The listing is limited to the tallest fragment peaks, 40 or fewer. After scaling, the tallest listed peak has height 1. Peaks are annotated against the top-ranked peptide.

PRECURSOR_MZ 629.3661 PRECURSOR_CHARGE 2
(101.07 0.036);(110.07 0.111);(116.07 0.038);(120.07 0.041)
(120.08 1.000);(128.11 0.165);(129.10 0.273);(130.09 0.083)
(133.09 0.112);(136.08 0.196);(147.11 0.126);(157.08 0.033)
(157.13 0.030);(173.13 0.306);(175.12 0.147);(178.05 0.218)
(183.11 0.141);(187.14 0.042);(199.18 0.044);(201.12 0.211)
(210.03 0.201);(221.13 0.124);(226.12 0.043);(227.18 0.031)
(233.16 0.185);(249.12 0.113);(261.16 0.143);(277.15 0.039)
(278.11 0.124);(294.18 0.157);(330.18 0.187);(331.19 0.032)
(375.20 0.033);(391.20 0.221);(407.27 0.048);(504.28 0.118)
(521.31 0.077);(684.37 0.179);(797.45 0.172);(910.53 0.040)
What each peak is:
y1 +K: 147.11
y2 +F: 294.18
y3 +L: 407.27
y4 +N: 521.31
y5 +Y: 684.37
y6 +I: 797.45
y7 +L: 910.53
b2 +VT: 201.12
y1-18: 129.10
y1-17: 130.09
y2-17: 277.15
y4-17: 504.28
b2-18: 183.11
b3-18: 330.18
a2: 173.13
int(LI-28): 199.18
int(TF-28): 221.13
int(LI): 227.18
int(FL-28): 233.16
int(TF): 249.12
int(FL): 261.16
int(YN): 278.11
int(NLF): 375.20
int(IYN): 391.20
imm F: 120.08
imm Y: 136.08
Peptide: VTFLIYNLFK
Probability correct: 99%
Precursor mass error: +0.6 ppm
Share of listed intensity explained: 78%
Protein's organism: Homo sapiens
Measured neutral mass: 1256.718 Da
Residues the ladder does not order: V1-T2

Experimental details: Species: Homo sapiens. Conditions of this sample: material: peripheral blood mononuclear cells; treatment: untreated control; extract: cytoplasmic proteins; method: LC-MS/MS, Q Exactive. Digestion enzyme: trypsin. Method used for fragmentation: HCD.